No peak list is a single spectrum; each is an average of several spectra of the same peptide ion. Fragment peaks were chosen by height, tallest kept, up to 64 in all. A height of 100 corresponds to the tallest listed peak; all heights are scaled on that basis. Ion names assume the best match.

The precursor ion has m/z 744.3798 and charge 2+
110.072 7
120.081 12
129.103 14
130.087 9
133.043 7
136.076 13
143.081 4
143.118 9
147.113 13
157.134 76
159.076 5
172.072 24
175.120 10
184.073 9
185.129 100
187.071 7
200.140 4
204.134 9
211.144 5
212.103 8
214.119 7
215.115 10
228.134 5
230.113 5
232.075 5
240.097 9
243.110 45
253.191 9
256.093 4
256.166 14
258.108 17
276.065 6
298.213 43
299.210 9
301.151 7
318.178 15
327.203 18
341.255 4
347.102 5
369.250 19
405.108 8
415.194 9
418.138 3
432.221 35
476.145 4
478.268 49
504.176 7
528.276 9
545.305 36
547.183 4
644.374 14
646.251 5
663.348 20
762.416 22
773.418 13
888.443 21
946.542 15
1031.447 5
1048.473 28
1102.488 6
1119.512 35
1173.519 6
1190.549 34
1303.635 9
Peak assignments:
ion	m/z
y1 +K	147.11
y2 +G	204.13
y3 +N	318.18
y4 +N	432.22
y5 +L	545.31
y6 +V	644.37
y7 +E	773.42
y8 +D	888.44
y9 +C[Carbamidomethyl]	1048.47
y10 +A	1119.51
y11 +A	1190.55
y12 +I	1303.64
b2 +AI	185.13
b3 +I	298.21
b4 +A	369.25
y1-H2O	129.10
y1-NH3	130.09
y3-NH3	301.15
y4-NH3	415.19
y5-NH3	528.28
y9-NH3	1031.45
y10-NH3	1102.49
y11-NH3	1173.52
a2	157.13
a4	341.26
int AA	143.08
int NG	172.07
int LN-CO	200.14
int LN	228.13
int AC[Carbamidomethyl]	232.08
int IAA	256.17
int C[Carbamidomethyl]D	276.07
int VLN	327.20
int AC[Carbamidomethyl]D	347.10
int C[Carbamidomethyl]DE	405.11
int AAC[Carbamidomethyl]D	418.14
int AC[Carbamidomethyl]DE	476.15
int C[Carbamidomethyl]DEV	504.18
immonium C(cam)	133.04
Best hit: AIIAAC[Carbamidomethyl]DEVLNNGK
Est. probability: 0.99
PTMs: carbamidomethylation on C6; Formula: C62H106N18O22S; Intensity explained: 68%; Cleavages seen: 12 of 13; Protein: Aspartate ammonia-lyase (aspA, P0AC38); Position in protein: 75-88; Taxon: Escherichia coli; Order not shown by the fragments: A1-I2

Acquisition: Origin (species): Escherichia coli. MS2 fragmentation method: HCD.